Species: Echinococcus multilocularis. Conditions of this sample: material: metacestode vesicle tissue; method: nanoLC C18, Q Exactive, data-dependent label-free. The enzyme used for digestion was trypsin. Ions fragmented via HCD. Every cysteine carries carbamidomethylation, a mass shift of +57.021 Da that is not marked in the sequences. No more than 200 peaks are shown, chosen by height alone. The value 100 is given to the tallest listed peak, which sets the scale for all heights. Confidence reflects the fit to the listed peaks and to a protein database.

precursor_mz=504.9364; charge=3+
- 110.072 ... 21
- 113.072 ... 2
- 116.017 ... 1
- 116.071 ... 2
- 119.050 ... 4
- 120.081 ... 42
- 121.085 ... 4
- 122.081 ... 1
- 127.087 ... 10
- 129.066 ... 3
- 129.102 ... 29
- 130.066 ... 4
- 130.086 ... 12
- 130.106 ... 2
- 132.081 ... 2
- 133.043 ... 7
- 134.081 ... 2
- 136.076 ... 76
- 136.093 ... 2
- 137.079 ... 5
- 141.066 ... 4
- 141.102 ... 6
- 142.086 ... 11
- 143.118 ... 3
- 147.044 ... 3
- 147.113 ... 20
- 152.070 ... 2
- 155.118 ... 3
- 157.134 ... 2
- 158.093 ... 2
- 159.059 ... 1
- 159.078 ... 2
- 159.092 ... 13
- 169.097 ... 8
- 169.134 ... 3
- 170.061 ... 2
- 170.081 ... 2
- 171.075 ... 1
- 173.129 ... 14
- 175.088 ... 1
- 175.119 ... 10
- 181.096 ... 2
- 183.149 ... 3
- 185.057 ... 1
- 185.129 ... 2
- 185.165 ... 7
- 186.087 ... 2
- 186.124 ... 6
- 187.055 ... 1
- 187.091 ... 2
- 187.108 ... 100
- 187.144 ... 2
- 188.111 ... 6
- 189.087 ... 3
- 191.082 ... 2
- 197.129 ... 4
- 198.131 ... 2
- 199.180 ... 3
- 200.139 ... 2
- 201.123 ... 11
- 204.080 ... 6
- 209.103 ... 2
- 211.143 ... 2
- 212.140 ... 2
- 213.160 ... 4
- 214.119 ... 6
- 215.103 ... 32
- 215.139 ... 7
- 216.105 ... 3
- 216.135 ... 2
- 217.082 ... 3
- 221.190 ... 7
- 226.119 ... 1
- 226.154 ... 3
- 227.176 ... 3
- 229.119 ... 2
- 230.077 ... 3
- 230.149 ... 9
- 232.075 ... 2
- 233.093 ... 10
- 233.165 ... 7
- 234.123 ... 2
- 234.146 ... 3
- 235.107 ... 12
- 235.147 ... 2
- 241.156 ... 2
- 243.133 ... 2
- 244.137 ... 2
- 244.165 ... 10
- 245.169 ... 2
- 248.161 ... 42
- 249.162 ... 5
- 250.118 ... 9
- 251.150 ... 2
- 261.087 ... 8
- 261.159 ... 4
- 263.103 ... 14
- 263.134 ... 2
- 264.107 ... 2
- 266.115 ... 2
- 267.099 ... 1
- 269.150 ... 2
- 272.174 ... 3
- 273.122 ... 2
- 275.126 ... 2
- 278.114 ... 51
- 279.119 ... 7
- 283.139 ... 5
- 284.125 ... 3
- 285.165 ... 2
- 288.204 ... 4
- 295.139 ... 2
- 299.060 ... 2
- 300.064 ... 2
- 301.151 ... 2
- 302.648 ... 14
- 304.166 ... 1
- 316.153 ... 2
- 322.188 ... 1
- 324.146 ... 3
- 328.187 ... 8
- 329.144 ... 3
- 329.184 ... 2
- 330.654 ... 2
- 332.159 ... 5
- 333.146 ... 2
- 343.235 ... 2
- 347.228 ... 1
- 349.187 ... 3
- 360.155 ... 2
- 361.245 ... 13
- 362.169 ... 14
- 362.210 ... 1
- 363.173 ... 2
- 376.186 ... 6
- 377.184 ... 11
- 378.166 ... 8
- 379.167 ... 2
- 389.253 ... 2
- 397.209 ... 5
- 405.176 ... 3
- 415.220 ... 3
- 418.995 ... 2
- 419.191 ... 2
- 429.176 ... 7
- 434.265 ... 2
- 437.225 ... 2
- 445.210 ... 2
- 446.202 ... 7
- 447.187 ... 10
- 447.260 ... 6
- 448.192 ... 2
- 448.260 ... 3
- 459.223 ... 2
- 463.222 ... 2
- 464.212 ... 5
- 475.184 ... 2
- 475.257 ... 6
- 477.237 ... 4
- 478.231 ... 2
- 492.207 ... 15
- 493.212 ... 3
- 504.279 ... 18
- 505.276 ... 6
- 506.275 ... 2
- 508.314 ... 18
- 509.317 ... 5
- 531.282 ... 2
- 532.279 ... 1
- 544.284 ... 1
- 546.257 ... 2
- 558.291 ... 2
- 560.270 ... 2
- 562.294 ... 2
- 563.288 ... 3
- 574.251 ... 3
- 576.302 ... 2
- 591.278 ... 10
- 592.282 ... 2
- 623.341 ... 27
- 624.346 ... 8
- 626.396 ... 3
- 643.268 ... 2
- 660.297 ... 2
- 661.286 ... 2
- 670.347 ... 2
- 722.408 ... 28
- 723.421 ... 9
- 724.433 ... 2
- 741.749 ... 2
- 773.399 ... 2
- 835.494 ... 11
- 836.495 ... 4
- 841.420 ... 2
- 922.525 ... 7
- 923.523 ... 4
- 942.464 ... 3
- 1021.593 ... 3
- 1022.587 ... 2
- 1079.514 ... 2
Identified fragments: 147.113 [y1 +K], 248.161 [y2 +T], 361.245 [y3 +I], 508.314 [y4 +F], 623.341 [y5 +D], 722.408 [y6 +V], 835.494 [y7 +L], 922.525 [y8 +S], 1021.593 [y9 +V], 215.103 [b2 +DV], 378.166 [b3 +Y], 492.207 [b4 +N], 591.278 [b5 +V], 129.102 [y1-18], 130.086 [y1-17], 230.149 [y2-18], 116.071 [y2-17^2+], 343.235 [y3-18], 360.155 [b3-18], 475.184 [b4-17], 574.251 [b5-17], 660.297 [b6-18], 661.286 [b6-17], 187.108 [a2], 464.212 [a4], 173.129 [int. SL-28], 185.165 [int. LV-28], 186.124 [int. NV-28], 187.144 [int. IT-28], 197.129 [int. IT-18], 201.123 [int. SL], 213.160 [int. LV], 214.119 [int. NV], 215.139 [int. IT], 233.165 [int. FI-28], 235.107 [int. DF-28], 250.118 [int. YN-28], 261.159 [int. FI], 263.103 [int. DF], 278.114 [int. YN], 283.139 [int. NVS-18], 301.151 [int. NVS], 328.187 [int. LVD], 362.169 [int. VDF], 362.210 [int. FIT], 376.186 [int. DFI], 377.184 [int. VYN], 415.220 [int. SLVD], 475.257 [int. LVDF], 477.237 [int. DFIT], 120.081 [immonium F], 136.076 [immonium Y], 121.085 [immonium F isotope], 130.106 [y1-18 isotope], 137.079 [immonium Y isotope], 188.111 [a2 isotope], 198.131 [int. IT-18 isotope], 216.105 [b2 isotope], 249.162 [y2 isotope], 264.107 [int. DF isotope], 279.119 [int. YN isotope], 363.173 [int. VDF isotope], 379.167 [b3 isotope], 493.212 [b4 isotope], 509.317 [y4 isotope], 592.282 [b5 isotope], 624.346 [y5 isotope], 836.495 [y7 isotope], 923.523 [y8 isotope]
Potential peptides:
1. DVYNVSLVDFITK | 99%
Formula: C70H109N15O22; Theoretical neutral mass: 1511.7872 Da; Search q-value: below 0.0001; Protein match: Annexin (EmuJ_000041300, A0A087VX61); Position in protein: 227-239; Measured neutral mass: 1511.787 Da; Order taken from the database: D1-V2